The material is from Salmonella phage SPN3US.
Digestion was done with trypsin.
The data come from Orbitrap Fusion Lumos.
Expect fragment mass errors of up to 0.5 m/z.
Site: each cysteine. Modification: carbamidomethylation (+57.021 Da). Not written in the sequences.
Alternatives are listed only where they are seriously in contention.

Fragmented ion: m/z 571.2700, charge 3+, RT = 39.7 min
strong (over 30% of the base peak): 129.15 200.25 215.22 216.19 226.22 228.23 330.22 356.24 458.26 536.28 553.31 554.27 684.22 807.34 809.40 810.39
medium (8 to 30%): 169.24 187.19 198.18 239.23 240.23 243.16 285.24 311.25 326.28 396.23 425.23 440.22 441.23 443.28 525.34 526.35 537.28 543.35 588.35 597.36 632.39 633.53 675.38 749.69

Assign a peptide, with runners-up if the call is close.
VDMTEAQKPDTASYR (99%)

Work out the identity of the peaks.
187.19 -> a2; 215.22 -> b2; 356.24 -> y9^3+; 425.23 -> y3; 443.28 -> b8-18^2+; 597.36 -> y5; 633.53 -> y11^2+; 684.22 -> y12^2+; 749.69 -> y13^2+; 807.34 -> y14^2+; 809.40 -> y7; 810.39 -> y7 isotope

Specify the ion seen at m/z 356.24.
The ion y9^3+ accounts for m/z 356.24: the last 9 residues (QKPDTASYR), charge 3+.

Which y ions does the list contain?
y3, y5, y7, y9, y11, y12, y13 and y14.

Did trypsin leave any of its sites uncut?
None were missed.

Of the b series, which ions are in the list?
b2.